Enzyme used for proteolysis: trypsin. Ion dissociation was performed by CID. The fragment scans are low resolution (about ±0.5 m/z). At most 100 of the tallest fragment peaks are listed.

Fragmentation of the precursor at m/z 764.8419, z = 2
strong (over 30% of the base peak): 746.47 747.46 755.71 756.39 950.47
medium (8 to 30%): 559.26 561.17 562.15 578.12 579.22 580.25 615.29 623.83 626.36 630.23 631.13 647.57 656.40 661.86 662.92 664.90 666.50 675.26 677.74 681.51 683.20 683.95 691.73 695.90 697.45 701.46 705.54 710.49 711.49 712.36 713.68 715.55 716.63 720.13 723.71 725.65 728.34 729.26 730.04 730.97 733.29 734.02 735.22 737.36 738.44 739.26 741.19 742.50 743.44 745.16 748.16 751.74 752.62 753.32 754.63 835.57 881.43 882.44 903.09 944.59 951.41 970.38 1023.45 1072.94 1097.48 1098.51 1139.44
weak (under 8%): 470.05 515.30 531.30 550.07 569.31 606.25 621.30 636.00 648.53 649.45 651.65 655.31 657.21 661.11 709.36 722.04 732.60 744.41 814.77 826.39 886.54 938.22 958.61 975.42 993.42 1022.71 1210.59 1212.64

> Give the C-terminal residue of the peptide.
Lysine, written K.

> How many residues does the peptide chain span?
Length: 14 residues.

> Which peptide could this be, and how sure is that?
1) GC[Carbamidomethyl]TLM[Oxidation]PNIGYGSDK: 0.98

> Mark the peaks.
569.31  y_5
626.36  y_6
950.47  y_9
1097.48  y_10
1210.59  y_11
579.22  b_5
561.17  b_5-18
755.71  precursor-18^2+
580.25  b_5 13C
951.41  y_9 13C
1098.51  y_10 13C

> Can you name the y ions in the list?
y5, y6, y9, y10 and y11.

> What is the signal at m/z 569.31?
What appears at m/z 569.31 is y_5, namely the last 5 residues (YGSDK), charge 1+.

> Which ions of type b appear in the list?
b5.

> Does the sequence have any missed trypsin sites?
No, none.